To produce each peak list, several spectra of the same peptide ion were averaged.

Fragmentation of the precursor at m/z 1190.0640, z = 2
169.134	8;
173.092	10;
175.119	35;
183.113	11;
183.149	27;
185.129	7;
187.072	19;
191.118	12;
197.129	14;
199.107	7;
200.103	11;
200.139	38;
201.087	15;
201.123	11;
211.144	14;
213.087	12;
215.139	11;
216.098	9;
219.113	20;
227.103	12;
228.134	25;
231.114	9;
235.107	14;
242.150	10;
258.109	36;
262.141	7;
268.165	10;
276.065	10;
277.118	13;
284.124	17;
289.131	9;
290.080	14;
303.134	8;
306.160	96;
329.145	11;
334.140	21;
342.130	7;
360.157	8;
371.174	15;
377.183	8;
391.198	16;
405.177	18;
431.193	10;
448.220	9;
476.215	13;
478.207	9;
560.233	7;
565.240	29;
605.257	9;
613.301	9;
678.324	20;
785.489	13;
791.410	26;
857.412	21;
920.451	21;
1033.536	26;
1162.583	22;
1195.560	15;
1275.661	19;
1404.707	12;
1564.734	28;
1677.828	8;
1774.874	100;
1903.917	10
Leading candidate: AGEFAEPIC[+57.0215]ELELELLSGDMR
Reliability: secure, 99%
Modified residues: carbamidomethylation on C9 | Chemical formula: C102H163N25O36S2 | Matched intensity: 71% | Bond coverage: 17 of 20 | Residues whose order the peaks leave open: A1-E3, G18-D19
Ion assignments:
1774.87: y15
306.16: y2
258.11: b3
175.12: y1
565.24: y5
1564.73: y13
183.15: internal-PI-CO
791.41: y7
1033.54: y9
1162.58: y10
334.14: internal-GEF
920.45: y8
678.32: y6
219.11: internal-FA
187.07: internal-GE
1275.66: y11
405.18: b4
201.09: internal-AE
371.17: internal-PIC[+57.0215]
211.14: internal-PI
290.08: internal-C[+57.0215]E
476.22: b5
277.12: internal-EF
227.10: internal-EP
191.12: internal-FA-CO
1404.71: y12
183.11: internal-LS-H2O
201.12: internal-LS
173.09: internal-AE-CO
1903.92: y16
289.13: y2-NH3
613.30: internal-PIC[+57.0215]EL
605.26: b6
478.21: y4
448.22: a5
377.18: a4
1677.83: y14
199.11: internal-EP-CO

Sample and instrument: The sample was taken from Escherichia coli. Fragmentation was done with HCD.